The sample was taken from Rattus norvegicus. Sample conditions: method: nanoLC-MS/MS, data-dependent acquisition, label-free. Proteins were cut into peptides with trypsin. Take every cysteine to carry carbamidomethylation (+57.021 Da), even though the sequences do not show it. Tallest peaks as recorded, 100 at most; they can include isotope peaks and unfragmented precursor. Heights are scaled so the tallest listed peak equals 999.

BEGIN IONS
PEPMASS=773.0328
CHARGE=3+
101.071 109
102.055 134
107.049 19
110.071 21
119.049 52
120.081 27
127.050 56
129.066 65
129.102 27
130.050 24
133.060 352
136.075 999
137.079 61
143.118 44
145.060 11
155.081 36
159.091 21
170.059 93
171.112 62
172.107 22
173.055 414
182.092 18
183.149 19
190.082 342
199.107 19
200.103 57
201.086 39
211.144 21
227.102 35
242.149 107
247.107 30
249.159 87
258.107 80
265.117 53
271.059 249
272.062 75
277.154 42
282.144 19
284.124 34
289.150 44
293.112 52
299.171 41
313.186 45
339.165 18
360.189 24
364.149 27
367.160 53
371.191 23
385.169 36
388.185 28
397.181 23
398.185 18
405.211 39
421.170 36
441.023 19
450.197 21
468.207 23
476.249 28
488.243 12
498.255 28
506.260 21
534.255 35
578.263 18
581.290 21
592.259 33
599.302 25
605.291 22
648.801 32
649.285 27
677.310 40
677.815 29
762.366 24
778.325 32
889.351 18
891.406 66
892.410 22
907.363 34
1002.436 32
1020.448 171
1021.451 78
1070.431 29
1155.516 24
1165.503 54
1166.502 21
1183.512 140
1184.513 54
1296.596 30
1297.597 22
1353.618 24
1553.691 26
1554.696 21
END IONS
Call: LPEGTTYEEYLGAEYLQAVGN
Match probability: 0.99
PTMs: none
Molecular formula: C104H153N23O37
Calculated mass: 2316.0798 Da
Precursor error: -1.4 ppm
Measured neutral mass: 2316.077 Da
Specificity: one end was not made by the enzyme
Peak labels: 136.075 Y immonium; 173.055 y(2)-NH3; 133.060 y(1); 190.082 y(2); 1020.448 b(9); 1183.512 b(10); 102.055 E immonium; 101.071 Q immonium; 242.149 internal-LQ; 249.159 internal-YL-CO; 258.107 internal-GAE; 1021.451 b(9) iso1; 891.406 b(8); 129.066 internal-GA; 171.112 internal-LG; 137.079 Y immonium iso1; 200.103 internal-QA; 1184.513 b(10) iso1; 1165.503 b(10)-H2O; 265.117 internal-TY; 293.112 internal-YE; 313.186 internal-LQA; 143.118 internal-LG-CO; 289.150 y(3); 277.154 internal-YL; 299.171 internal-QAV; 201.086 internal-AE; 405.211 internal-YLQ; 385.169 internal-PEGT; 421.170 internal-GAEY; 534.255 internal-EYLQ; 227.102 internal-PE; 284.124 internal-PEG; 1002.436 b(9)-H2O; 247.107 internal-TY-H2O; 1296.596 b(11); 476.249 internal-YLQA; 498.255 b(5); 364.149 internal-AEY; 649.285 internal-PEGTTY; 1553.691 b(14); 599.302 b(6); 1155.516 a(10); 762.366 b(7); 1353.618 b(12); 360.189 y(4); 371.191 internal-LGAE; 892.410 b(8) iso1; 1297.597 b(11) iso1; 172.107 internal-QA-CO; 1554.696 b(14) iso1; 211.144 b(2); 1166.502 b(10)-H2O iso1; 581.290 b(6)-H2O; 199.107 internal-PE-CO; 183.149 a(2); 488.243 y(5)